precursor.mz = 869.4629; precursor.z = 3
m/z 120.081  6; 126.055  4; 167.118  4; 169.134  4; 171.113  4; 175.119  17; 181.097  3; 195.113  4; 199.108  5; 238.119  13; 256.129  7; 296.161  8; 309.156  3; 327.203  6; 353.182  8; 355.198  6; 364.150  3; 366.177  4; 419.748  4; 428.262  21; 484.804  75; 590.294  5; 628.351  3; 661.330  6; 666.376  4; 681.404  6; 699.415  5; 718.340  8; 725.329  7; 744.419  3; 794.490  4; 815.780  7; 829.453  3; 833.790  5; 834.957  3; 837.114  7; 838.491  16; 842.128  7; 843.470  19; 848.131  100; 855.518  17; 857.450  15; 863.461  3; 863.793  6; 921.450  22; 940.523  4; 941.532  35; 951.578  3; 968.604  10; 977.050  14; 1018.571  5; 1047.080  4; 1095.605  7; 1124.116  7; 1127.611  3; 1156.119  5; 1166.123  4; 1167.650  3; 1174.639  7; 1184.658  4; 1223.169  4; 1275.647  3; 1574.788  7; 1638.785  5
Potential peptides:
  PPTGPGM[+15.9949]APVPTGVFTDIPISNIRR [moderate, 75%]
  PPTGP[+15.9949]GMAPVPTGVFTDIPISNIRR [very weak, 25%]
Protein: Dihydrolipoyllysine-residue acetyltransferase component of pyruvate dehydrogenase complex, mitochondrial (DLAT, P10515)
Position in protein: 406-430
Species: Homo sapiens
Ions assigned, assuming the first: 120.081 Imm-F, 167.118 a2, 171.113 int. PT-CO, 175.119 y1, 181.097 int. PT-H2O, 195.113 b2, 199.108 int. PT, 238.119 int. PTG-H2O, 256.129 int. PTG, 296.161 b3, 353.182 b4, 355.198 int. VPTG, 364.150 int. FTD, 419.748 y7-NH3 2+, 428.262 y7 2+, 484.804 y8 2+, 590.294 b7-CH4SO, 628.351 y5-NH3, 661.330 b8-CH4SO, 666.376 y11 2+, 681.404 int. PISNIR, 725.329 b8, 744.419 y13 2+, 834.957 y15-NH3 2+, 837.114 y24 3+, 838.491 y7-NH3, 843.470 y15 2+, 848.131 precursor-CH4SO 3+, 855.518 y7, 857.450 b10-CH4SO, 863.461 precursor-H2O 3+, 863.793 precursor-NH3 3+, 921.450 b10, 941.532 y17 2+, 951.578 y8-NH3, 968.604 y8, 977.050 y18 2+, 1095.605 y21-CH4SO 2+, 1124.116 y22-CH4SO 2+, 1127.611 y21 2+, 1156.119 y22 2+, 1167.650 y10-NH3, 1275.647 b14, 1574.788 b17-CH4SO, 1638.785 b17

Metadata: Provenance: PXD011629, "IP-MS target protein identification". Recorded for this sample: material: SDS-PAGE gel band of immunoprecipitate; treatment: immunoprecipitation with monoclonal antibody; extract: antibody pull-down, in-gel digest. The sample was digested using trypsin. MS2 fragmentation method: HCD.